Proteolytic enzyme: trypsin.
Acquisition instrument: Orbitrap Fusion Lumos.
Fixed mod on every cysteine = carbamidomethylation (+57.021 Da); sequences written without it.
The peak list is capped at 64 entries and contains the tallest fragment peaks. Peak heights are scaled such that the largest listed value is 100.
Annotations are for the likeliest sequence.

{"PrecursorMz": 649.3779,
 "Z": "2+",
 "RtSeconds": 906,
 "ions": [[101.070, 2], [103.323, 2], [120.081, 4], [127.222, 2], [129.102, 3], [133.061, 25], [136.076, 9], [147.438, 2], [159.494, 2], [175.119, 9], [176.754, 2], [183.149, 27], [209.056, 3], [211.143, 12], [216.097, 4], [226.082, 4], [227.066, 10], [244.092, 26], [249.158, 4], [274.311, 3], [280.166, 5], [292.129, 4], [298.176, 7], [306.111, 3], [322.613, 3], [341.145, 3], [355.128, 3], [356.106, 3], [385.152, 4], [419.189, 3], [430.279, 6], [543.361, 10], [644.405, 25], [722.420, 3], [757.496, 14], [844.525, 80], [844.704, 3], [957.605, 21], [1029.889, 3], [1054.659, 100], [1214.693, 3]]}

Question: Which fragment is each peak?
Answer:
y10: 1054.66
y8: 844.53
internal PL-CO: 183.15
b2: 244.09
y6: 644.41
y9: 957.61
y7: 757.50
internal PL: 211.14
y5: 543.36
b2-NH3: 227.07
y1: 175.12
internal PLS: 298.18
y4: 430.28
internal PLS-H2O: 280.17
a2: 216.10
b2-H2O: 226.08
b3: 341.15
Q immonium: 101.07

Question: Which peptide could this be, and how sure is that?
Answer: DQPLSLTLAALR
Chance of being right: 99%